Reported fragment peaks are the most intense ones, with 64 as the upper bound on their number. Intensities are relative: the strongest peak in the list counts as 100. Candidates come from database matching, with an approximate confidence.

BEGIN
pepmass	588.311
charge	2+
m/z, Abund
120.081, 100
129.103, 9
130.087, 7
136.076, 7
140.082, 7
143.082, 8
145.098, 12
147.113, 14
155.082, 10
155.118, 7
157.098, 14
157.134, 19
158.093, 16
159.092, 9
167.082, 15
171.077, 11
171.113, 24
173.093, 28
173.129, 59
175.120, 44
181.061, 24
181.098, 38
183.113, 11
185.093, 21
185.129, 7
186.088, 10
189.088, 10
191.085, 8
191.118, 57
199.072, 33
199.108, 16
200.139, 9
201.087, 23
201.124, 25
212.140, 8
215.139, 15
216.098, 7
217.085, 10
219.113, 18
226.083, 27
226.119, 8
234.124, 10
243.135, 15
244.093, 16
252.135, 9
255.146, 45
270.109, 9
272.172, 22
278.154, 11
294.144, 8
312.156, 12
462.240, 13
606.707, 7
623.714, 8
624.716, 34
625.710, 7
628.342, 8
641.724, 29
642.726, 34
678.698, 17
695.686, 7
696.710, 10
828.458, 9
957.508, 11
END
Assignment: FAESLENLPR, 0.98
Formula: C52H82N14O17
Theoretical neutral mass: 1174.5982 Da
Source protein: T-complex protein 1 subunit theta (MGAL_10B079740, A0A8B6CDY5)
Position in protein: 441-450
Precursor neutral mass: 1174.607 Da
Residues whose order the peaks leave open: F1-A2, S4-L5, E6-L8
Matched peaks:
120.081  imm F
191.118  a2
255.146  y2-NH3
175.120  y1
272.172  y2
219.113  b2
158.093  y1-NH3
957.508  y8
828.458  y7
628.342  y5

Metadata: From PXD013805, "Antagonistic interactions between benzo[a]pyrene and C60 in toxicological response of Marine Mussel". The biological source of the sample is Mytilus galloprovincialis. Marine mussels were exposed for 3 days to benzo[a]pyrene, fullerene (nC60) or mixtures of benzo[a]pyrene with 1 mg/L nC60, against a DMSO vehicle control, to study the interaction of the two contaminants. Label-free shotgun proteomics of digestive gland tissue (3 pooled mussels per replicate) was used alongside DNA damage biomarkers and chemical uptake measurements. Recorded for this sample: material: digestive gland. Protease for the digest: trypsin. The measurements were made on LTQ Orbitrap Velos.